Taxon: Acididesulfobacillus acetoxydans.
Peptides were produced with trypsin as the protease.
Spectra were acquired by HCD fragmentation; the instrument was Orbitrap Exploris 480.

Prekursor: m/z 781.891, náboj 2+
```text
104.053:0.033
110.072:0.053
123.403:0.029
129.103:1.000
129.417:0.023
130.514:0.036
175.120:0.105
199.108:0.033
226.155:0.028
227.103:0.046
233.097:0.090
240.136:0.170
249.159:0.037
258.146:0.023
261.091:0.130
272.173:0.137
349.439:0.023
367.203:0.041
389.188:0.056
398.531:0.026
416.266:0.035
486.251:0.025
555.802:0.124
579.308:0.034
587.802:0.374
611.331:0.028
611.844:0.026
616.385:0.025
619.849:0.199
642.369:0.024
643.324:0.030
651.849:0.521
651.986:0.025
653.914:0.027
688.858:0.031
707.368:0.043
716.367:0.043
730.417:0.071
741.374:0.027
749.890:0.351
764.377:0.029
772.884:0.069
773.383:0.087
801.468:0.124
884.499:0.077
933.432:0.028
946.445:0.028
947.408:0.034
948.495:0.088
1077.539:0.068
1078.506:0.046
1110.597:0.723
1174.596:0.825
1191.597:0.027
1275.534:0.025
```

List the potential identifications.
{"MEKPEM(ox)ANSLGAIR": "very high, 99%"}

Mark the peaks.
104.053 is imm. M; 175.120 is y1; 199.108 is internal PE-CO; 226.155 is internal KP; 227.103 is internal PE; 233.097 is a2; 240.136 is internal EK-H2O; 258.146 is internal EK; 261.091 is b2; 389.188 is b3; 416.266 is y4; 555.802 is y11-CH4SO^2; 587.802 is y11^2; 616.385 is y6; 619.849 is y12-CH4SO^2; 643.324 is y12-NH3^2; 651.849 is y12^2; 707.368 is y13-H2O^2; 716.367 is y13^2; 730.417 is y7; 749.890 is precursor-CH4SO^2; 772.884 is precursor-H2O^2; 773.383 is precursor-NH3^2; 801.468 is y8; 884.499 is y9-CH4SO; 947.408 is b8; 948.495 is y9; 1077.539 is y10; 1110.597 is y11-CH4SO; 1174.596 is y11